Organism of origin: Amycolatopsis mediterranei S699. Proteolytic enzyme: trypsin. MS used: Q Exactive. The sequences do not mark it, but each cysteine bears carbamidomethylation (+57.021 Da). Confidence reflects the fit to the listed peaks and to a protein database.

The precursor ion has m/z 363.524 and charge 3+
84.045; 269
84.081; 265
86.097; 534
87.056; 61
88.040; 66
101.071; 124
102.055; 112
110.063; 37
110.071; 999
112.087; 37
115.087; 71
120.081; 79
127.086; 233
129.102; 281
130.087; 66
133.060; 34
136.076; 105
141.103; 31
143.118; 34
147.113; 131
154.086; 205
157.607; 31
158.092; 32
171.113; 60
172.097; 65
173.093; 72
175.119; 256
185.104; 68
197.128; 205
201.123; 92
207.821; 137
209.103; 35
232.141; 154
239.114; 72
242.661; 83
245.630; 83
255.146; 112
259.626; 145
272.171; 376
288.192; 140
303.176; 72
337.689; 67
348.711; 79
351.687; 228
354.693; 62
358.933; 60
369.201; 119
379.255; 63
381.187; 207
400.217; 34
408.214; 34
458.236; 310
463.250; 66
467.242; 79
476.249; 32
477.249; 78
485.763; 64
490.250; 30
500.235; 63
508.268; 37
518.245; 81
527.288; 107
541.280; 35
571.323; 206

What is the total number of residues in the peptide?
10 residues.

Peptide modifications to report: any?
No.

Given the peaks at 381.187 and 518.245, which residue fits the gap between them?
The gap amounts to 137.058; the matching residue is histidine (H) at residue mass 137.059.

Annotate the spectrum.
mz,ion
175.119,y1
272.171,y2
458.236,y4
571.323,y5
354.693,y6^2
476.249,y9^2
239.114,b2
381.187,b4
518.245,b5
259.626,b5^2
158.092,y1-NH3
255.146,y2-NH3
467.242,y9-H2O^2
500.235,b5-H2O
490.250,a5
143.118,int(LG-CO)
171.113,int(LG)
173.093,int(TA)
209.103,int(AH)
84.045,E-H2O immonium
86.097,L/I immonium
102.055,E immonium
110.071,H immonium
112.087,R-NH3 immonium

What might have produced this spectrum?
HTAAHLGEPR
Confidence: 0.99

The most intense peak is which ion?
That peak, m/z 110.071, is H immonium: the immonium ion of histidine.

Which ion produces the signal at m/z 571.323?
m/z 571.323 is assigned as y5, that is, the last 5 residues (LGEPR), charge 1+.

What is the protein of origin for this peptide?
Phosphoenolpyruvate guanylyltransferase (fbiD, A0A9R0NTE5), residues 197 to 206.